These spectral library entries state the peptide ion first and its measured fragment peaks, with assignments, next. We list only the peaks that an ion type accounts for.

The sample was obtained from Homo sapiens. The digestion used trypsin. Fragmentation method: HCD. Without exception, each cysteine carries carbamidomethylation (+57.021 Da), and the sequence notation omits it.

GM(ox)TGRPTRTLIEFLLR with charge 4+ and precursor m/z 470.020
112.087 / 87 [imm. R-NH3], 120.081 / 781 [imm. F], 141.066 / 134 [b2-CH4SO], 157.109 / 51 [y1-H2O]
158.092 / 188 [y1-NH3], 159.077 / 253 [int. TG], 175.119 / 1000 [y1], 199.181 / 92 [int. LI-CO]
205.064 / 160 [b2], 215.139 / 47 [int. TL], 227.176 / 47 [int. LI], 233.165 / 115 [int. FL-CO]
242.113 / 54 [b3-CH4SO], 261.160 / 60 [int. FL], 271.177 / 213 [y2-NH3], 288.203 / 791 [y2]
315.177 / 83 [int. TGR], 384.262 / 51 [y3-NH3], 401.287 / 731 [y3], 454.018 / 86 [prec-CH4SO^4]
454.267 / 101 [prec-CH4SO^4 M+1], 524.652 / 117 [y13^3], 531.328 / 48 [y4-NH3], 548.356 / 799 [y4]
558.334 / 475 [y14^3], 656.350 / 48 [b12-H2O^2], 659.388 / 171 [y5-H2O], 665.351 / 105 [b12^2]
677.398 / 421 [y5], 679.909 / 262 [y11^2], 790.482 / 162 [y6], 1004.621 / 57 [y8]
Assignment confidence: 90%

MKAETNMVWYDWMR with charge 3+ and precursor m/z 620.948
102.056 / 58 [imm. E], 104.053 / 238 [imm. M], 136.076 / 284 [imm. Y], 159.092 / 594 [imm. W]
175.119 / 222 [y1], 216.098 / 40 [int. TN], 260.143 / 26 [b2], 306.160 / 151 [y2]
395.169 / 24 [b7-NH3^2], 403.681 / 45 [b7^2], 470.195 / 70 [y6-NH3^2], 478.709 / 45 [y6^2]
492.240 / 323 [y3], 564.245 / 145 [int. VWYD], 607.265 / 355 [y4], 658.288 / 76 [b6-NH3]
675.314 / 171 [b6], 770.330 / 558 [y5], 789.325 / 92 [b7-NH3], 806.353 / 333 [b7]
888.396 / 48 [b8-NH3], 905.422 / 208 [b8], 956.409 / 1000 [y6], 1055.476 / 102 [y7]
Assignment confidence: 98%

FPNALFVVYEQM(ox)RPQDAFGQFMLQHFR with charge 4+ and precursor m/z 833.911
120.081 / 1000 [imm. F], 136.076 / 187 [imm. Y], 158.093 / 79 [y1-NH3], 175.119 / 165 [y1]
186.088 / 169 [int. NA], 212.103 / 316 [int. PN], 217.134 / 240 [a2], 219.150 / 203 [int. FV-CO]
233.165 / 89 [int. LF-CO], 245.129 / 199 [b2], 247.145 / 243 [int. FV], 261.160 / 169 [int. LF]
283.141 / 571 [int. PNA], 299.172 / 211 [int. NAL], 322.188 / 256 [y2], 332.198 / 76 [int. ALF]
333.155 / 86 [int. FGQ], 350.699 / 70 [y5^2], 359.172 / 180 [b3], 360.231 / 101 [int. LFV]
396.225 / 260 [int. PNAL], 402.214 / 153 [a4], 416.219 / 83 [y6^2], 430.209 / 311 [b4]
446.241 / 71 [int. NALF], 459.247 / 383 [y3], 489.754 / 148 [y7^2], 515.299 / 290 [a5]
526.268 / 153 [b5-NH3], 543.294 / 303 [b5], 582.295 / 100 [y9^2], 587.307 / 447 [y4]
642.365 / 120 [int. PNALFV], 690.362 / 157 [b6], 700.390 / 609 [y5], 789.431 / 185 [b7]
831.431 / 576 [y6], 848.737 / 73 [y20^3], 849.072 / 137 [y20^3 M+1], 881.760 / 72 [y21^3]
888.500 / 134 [b8], 930.788 / 85 [y22^3], 978.500 / 428 [y7], 1011.995 / 79 [b17^2]
1077.016 / 81 [y17^2], 1106.558 / 82 [y8], 1109.541 / 96 [y18-CH4SO^2], 1141.536 / 92 [y18^2]
1163.578 / 208 [y9], 1191.072 / 164 [y19-CH4SO^2], 1223.075 / 222 [y19^2], 1381.677 / 94 [y11]
Assignment confidence: 99%

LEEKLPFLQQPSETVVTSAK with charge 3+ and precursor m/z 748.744
129.102 / 103 [y1-H2O], 185.092 / 36 [int. PS], 215.139 / 212 [a2], 217.134 / 73 [int. PF-CO]
240.135 / 60 [int. EK-H2O], 242.150 / 60 [int. LQ], 243.134 / 207 [b2], 245.128 / 110 [int. PF]
257.124 / 78 [int. QQ], 258.145 / 34 [int. EK], 296.124 / 46 [int. PSE-H2O], 305.182 / 69 [y3]
314.135 / 42 [int. PSE], 358.213 / 89 [int. LPF], 371.227 / 46 [int. EKL], 372.176 / 35 [b3]
406.229 / 182 [y4], 415.183 / 44 [int. PSET], 482.262 / 40 [b4-H2O], 486.270 / 109 [int. PFLQ]
500.273 / 76 [b4], 505.298 / 129 [y5], 509.774 / 241 [y10^2], 514.249 / 60 [int. PSETV]
549.814 / 47 [b9^2], 564.799 / 87 [y11-H2O^2], 595.346 / 69 [b5-H2O], 604.370 / 51 [y6]
613.357 / 183 [b5], 613.845 / 44 [b10^2], 629.326 / 38 [y12-NH3^2], 705.413 / 141 [y7]
710.409 / 39 [b6], 816.438 / 47 [y15^2], 834.456 / 73 [y8], 839.472 / 44 [b7-H2O]
857.476 / 271 [b7], 921.485 / 195 [y9], 970.558 / 205 [b8], 1000.528 / 61 [y10-H2O]
1001.537 / 78 [y18^2], 1018.542 / 1000 [y10], 1098.625 / 97 [b9], 1146.597 / 83 [y11]
1226.668 / 64 [b10]
Assignment confidence: 99%

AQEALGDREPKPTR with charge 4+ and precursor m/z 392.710
175.119 / 372 [y1], 183.076 / 342 [b2-NH3], 200.102 / 225 [b2], 299.686 / 459 [y5^2]
373.219 / 1000 [y3], 390.216 / 104 [y10^3], 413.899 / 196 [y11^3], 442.256 / 99 [y7^2]
456.910 / 283 [y12^3], 528.282 / 641 [y9^2], 584.825 / 517 [y10^2], 598.368 / 74 [y5]
620.340 / 249 [y11^2]
Assignment confidence: 99%

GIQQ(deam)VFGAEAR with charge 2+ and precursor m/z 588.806
120.082 / 93 [imm. F], 129.067 / 39 [int. GA], 143.119 / 354 [a2], 158.093 / 50 [y1-NH3]
171.114 / 140 [b2], 175.120 / 131 [y1], 201.089 / 15 [int. AE], 205.099 / 13 [int. FG]
229.131 / 31 [y2-NH3], 230.115 / 16 [int. QQ(deam)-CO], 242.151 / 28 [int. IQ], 246.157 / 499 [y2]
258.110 / 166 [int. QQ(deam)], 276.138 / 14 [int. FGA], 299.173 / 113 [b3], 329.146 / 17 [int. GAEA]
357.180 / 52 [int. QQ(deam)V], 358.178 / 35 [y3-NH3], 375.202 / 84 [y3], 405.178 / 28 [int. FGAE]
410.206 / 30 [b4-H2O], 428.218 / 91 [b4], 446.240 / 87 [y4], 486.235 / 54 [y5-NH3]
494.750 / 38 [y9-H2O^2], 499.289 / 13 [a5], 503.260 / 566 [y5], 527.288 / 13 [b5]
632.321 / 14 [y6-H2O], 633.306 / 47 [y6-NH3], 650.329 / 1000 [y6], 749.398 / 430 [y7]
860.434 / 39 [y8-H2O], 878.443 / 201 [y8], 988.488 / 28 [y9-H2O], 989.471 / 39 [y9-NH3]
1006.502 / 46 [y9]
Assignment confidence: 98%